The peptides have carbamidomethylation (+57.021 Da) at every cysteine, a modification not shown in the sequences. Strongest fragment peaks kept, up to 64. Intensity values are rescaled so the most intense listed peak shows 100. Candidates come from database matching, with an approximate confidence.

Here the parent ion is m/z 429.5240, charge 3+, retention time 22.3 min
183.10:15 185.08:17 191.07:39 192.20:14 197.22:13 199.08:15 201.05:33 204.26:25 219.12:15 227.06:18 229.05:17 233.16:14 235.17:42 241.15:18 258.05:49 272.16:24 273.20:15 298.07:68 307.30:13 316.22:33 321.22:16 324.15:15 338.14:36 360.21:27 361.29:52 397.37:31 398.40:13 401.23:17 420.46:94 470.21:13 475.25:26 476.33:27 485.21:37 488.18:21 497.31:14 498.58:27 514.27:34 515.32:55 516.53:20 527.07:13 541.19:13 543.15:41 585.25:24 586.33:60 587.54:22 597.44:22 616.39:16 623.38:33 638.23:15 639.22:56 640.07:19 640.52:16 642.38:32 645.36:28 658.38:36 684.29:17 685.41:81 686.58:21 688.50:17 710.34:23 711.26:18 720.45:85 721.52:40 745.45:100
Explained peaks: 338.14: y2 +YR, 485.21: y3 +F, 645.36: y4 +C, 515.32: y8^2, 258.05: b2 +TR, 470.21: b4 +PD, 642.38: b6 +GN[Deamidated], 475.25: b8^2 +CF
Suggested sequence: TRPDGN[Deamidated]CFYR [fairly confident, 95%]
Modifications: deamidation on N6
Molecular formula: C54H79N17O18S
Mass error: -0.6 ppm
Matched intensity: 14%
Protein: Ubiquitin thioesterase OTUB1 (Otub1, Q7TQI3)
Position in protein: 85-94
Organism: Mus musculus
Measured neutral mass: 1285.550 Da
Residues whose order the peaks leave open: T1-R2, P3-D4, G5-N6, Y9-R10

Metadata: The material is from Mus musculus. Conditions of this sample: material: oncogene-expressing (E1A, HRas G12V) mouse embryonic fibroblasts; genotype: control shRNA (Renilla); medium: DMEM with 10% FBS. Enzyme used for proteolysis: trypsin. MS instrument: Orbitrap Eclipse | fragmentation: HCD. Low-resolution MS/MS; allow 0.5 m/z on fragment masses.